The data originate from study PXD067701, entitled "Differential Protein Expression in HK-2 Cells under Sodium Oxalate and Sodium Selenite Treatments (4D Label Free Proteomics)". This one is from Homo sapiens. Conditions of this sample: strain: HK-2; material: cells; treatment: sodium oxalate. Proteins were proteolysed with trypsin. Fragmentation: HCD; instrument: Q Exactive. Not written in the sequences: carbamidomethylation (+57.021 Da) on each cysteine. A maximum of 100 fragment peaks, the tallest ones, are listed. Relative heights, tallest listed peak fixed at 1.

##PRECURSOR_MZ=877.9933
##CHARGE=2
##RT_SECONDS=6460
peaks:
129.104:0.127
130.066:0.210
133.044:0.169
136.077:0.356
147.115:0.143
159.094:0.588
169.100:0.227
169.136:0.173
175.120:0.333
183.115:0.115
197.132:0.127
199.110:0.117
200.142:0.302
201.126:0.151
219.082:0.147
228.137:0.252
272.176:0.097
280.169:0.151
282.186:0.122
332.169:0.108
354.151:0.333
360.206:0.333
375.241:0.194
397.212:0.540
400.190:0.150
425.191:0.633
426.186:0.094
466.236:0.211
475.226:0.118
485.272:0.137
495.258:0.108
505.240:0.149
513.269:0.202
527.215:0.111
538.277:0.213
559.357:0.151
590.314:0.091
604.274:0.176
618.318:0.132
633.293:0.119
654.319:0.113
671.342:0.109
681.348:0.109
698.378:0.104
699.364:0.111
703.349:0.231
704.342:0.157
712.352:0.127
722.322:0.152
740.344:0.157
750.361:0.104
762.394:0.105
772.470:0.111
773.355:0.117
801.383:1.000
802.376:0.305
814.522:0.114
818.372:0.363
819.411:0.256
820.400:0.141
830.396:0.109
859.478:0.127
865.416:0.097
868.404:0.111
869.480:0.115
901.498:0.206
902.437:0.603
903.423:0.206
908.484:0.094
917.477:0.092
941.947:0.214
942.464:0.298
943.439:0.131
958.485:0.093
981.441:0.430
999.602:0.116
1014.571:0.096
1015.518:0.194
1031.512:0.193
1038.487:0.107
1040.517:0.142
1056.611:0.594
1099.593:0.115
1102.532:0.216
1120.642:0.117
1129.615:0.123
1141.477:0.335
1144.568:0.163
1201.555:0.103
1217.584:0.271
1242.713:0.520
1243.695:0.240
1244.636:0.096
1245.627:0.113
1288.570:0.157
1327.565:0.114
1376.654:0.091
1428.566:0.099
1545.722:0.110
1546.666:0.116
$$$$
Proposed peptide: TPSNLWGGQGLLGVSIR
Confidence: 99%
Elemental formula: C78H127N23O23
Theoretical neutral mass: 1753.9475 Da
Intensity explained: 19%
Protein: Golgi reassembly-stacking protein 2 (GORASP2, Q9H8Y8)
Observed mass: 1753.972 Da
Identified fragments: 175.120 y(1); 375.241 y(3); 814.522 y(8); 999.602 y(10); 1056.611 y(11); 1242.713 y(12); 199.110 b(2); 400.190 b(4); 513.269 b(5); 699.364 b(6); 495.258 b(5)-H2O; 681.348 b(6)-H2O; 981.441 b(10)-NH3; 869.480 prec-NH3++; 159.094 immonium W